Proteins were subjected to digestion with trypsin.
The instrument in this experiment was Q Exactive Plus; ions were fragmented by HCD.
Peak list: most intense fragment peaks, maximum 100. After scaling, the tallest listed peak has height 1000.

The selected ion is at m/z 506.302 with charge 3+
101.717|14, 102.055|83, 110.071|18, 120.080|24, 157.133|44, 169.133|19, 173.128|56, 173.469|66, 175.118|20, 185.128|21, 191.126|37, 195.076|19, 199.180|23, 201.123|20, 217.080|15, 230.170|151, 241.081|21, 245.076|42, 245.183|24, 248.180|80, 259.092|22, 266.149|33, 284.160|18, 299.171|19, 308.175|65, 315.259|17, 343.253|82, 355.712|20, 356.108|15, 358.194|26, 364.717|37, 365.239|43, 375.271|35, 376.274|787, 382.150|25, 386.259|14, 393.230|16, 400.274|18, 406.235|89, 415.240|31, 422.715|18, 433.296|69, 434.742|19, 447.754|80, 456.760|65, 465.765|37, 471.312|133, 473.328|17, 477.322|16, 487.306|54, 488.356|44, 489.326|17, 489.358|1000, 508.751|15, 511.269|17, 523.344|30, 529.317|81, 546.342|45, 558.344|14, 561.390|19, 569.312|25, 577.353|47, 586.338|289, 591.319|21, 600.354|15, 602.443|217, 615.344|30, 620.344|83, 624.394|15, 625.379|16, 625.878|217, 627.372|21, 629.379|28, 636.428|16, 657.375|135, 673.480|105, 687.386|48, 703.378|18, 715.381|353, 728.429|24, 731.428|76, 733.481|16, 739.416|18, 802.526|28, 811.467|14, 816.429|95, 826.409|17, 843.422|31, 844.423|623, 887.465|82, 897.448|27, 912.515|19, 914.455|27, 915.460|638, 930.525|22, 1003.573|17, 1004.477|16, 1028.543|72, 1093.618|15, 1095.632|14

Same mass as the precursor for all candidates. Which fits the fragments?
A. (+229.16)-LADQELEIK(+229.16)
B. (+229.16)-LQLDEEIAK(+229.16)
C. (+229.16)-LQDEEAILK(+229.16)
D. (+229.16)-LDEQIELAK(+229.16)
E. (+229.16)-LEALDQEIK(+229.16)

Answer: C
Matches (b and y ions) = 7 for A, 3 for B, 13 for C, 4 for D and 5 for E.

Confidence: confident, 99%
Peak identities: y2 = 489.358, y1 = 376.274, b6 = 915.460, b5 = 844.423, b4 = 715.381, b3 = 586.338, y3 = 602.443, tag ion = 230.170, b2 = 471.312, y4 = 673.480, a5 = 816.429, Imm-E = 102.055, a6 = 887.465, b1 = 343.253, b7 = 1028.543, a4 = 687.386, internal-AI-CO = 157.133, internal-DE = 245.076, y5 = 802.526, b6-H2O = 897.448, b3-NH3 = 569.312, y2++ = 245.183, internal-EE = 259.092, internal-EE-H2O = 241.081, internal-AI = 185.128, a1 = 315.259, b5-H2O = 826.409, internal-DE-CO = 217.080, a3 = 558.344